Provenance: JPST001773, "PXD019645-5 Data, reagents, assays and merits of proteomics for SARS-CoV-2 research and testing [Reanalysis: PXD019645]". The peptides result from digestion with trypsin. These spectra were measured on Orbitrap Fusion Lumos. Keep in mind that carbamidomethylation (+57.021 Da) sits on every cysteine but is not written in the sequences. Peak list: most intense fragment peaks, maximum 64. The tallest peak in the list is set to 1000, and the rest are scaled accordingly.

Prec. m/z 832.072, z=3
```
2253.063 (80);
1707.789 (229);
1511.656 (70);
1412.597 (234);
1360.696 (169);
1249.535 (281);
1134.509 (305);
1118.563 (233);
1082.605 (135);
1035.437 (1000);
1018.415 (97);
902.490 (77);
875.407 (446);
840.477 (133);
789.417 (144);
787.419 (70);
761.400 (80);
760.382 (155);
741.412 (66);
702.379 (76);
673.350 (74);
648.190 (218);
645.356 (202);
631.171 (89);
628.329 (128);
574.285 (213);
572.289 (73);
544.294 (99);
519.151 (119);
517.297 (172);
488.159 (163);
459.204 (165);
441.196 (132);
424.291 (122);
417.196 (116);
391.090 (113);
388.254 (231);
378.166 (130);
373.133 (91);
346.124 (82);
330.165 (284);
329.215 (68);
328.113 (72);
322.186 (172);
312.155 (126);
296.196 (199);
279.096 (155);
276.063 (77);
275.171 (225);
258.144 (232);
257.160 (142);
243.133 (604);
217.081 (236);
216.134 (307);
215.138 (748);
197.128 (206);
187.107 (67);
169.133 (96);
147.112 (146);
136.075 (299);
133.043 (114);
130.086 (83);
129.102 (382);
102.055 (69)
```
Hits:
#1 IESELSKPVVYDVCDDQEIQK 0.99
Modifications: only the fixed ones | Chemical formula: C107H172N26O40S | Intensity explained: 88% | Bonds covered: 17 of 20 | Observed mass: 2493.194 Da | Order not fixed by the main ion series: I1-E2, S6-K7, P8-V9
Marked peaks:
147.11 → y1
275.17 → y2
388.25 → y3
517.30 → y4
645.36 → y5
760.38 → y6
875.41 → y7
1035.44 → y8
1134.51 → y9
1249.54 → y10
1412.60 → y11
1511.66 → y12
1707.79 → y14
243.13 → b2
330.17 → b3
459.20 → b4
572.29 → b5
787.42 → b7
1082.61 → b10
1360.70 → b12
129.10 → y1-H2O
130.09 → y1-NH3
257.16 → y2-H2O
258.14 → y2-NH3
628.33 → y5-NH3
1018.42 → y8-NH3
312.16 → b3-H2O
441.20 → b4-H2O
215.14 → a2
544.29 → a5
169.13 → int(PV-CO)
197.13 → int(PV)
216.13 → int(SK)
217.08 → int(ES)
276.06 → int(CD)
279.10 → int(YD)
296.20 → int(PVV)
328.11 → int(ESE-H2O)
329.22 → int(LSK)
346.12 → int(ESE)
373.13 → int(DQE)
378.17 → int(VYD)
391.09 → int(CDD)
417.20 → int(SELS)
424.29 → int(KPVV)
488.16 → int(DDQE)
519.15 → int(CDDQ)
574.29 → int(PVVYD)
673.35 → int(PVVYDV)
102.06 → Imm-E
133.04 → Imm-C(cam)
136.08 → Imm-Y